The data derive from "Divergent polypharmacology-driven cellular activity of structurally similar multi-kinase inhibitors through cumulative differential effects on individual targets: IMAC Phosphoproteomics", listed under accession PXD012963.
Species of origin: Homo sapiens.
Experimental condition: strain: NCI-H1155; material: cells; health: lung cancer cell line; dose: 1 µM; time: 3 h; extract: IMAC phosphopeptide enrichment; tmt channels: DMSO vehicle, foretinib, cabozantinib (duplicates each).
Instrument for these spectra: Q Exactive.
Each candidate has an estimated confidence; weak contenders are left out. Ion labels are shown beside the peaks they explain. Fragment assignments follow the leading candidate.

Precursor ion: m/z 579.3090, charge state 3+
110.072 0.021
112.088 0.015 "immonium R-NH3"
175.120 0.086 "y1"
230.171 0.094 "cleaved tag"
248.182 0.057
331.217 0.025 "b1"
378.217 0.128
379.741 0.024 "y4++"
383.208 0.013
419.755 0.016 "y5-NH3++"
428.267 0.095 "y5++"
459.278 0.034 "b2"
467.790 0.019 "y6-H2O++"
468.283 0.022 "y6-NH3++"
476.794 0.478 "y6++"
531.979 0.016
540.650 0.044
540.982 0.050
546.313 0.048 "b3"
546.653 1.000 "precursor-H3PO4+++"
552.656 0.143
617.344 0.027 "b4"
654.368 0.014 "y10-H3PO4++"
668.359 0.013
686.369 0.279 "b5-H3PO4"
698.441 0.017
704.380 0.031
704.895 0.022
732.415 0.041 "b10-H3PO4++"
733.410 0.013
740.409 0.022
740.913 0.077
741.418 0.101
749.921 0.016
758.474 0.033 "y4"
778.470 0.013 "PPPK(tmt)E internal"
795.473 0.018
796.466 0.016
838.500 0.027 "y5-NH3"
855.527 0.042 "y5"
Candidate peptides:
1. (tmt)-TQSAS(ph)PPPK(tmt)ER | high, 99%
Mods: a TMT 6/10/11-plex tag on the N-terminus, phosphorylation on S5 and a TMT 6/10/11-plex tag on K9; Precursor mass error: -1.1 ppm; Backbone bonds with an ion: 8 of 10; Protein match: LINE-1 retrotransposable element ORF1 protein (L1RE1, Q9UN81); Protein positions: 14-24; Organism: Homo sapiens; Precursor neutral mass: 1734.905 Da; Stretches of unproven order: P8-E10